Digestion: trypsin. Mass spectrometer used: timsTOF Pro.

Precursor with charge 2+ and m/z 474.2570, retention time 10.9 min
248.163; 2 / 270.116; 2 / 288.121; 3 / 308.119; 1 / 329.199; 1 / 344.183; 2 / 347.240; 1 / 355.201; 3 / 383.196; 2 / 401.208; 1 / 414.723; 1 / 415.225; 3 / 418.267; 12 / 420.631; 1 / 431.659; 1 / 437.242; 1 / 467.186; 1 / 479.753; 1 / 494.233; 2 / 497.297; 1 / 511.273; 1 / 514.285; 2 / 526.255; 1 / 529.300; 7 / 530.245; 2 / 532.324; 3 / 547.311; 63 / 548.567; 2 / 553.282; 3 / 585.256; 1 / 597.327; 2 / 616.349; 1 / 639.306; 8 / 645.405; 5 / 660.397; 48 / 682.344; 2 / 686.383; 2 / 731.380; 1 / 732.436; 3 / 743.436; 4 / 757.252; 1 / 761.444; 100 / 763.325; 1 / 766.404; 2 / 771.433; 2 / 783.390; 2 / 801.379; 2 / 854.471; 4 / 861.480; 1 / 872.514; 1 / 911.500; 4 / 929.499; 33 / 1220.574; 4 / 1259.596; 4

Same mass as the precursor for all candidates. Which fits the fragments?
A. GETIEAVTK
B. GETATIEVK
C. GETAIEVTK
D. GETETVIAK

Pick A, GETIEAVTK. Per candidate, the matched b and y ions number 8 for A, 3 for B, 4 for C and 3 for D.

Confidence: 0.99
Explained peaks: y7+ 761.444 | y5+ 547.311 | y6+ 660.397 | y4+ 418.267 | y5-H2O+ 529.300 | y7-H2O+ 743.436 | b3+ 288.121 | b8-H2O+ 783.390 | b7-H2O+ 682.344 | b4-H2O+ 383.196 | y2+ 248.163 | int ETI 344.183 | b5+ 530.245 | b4+ 401.208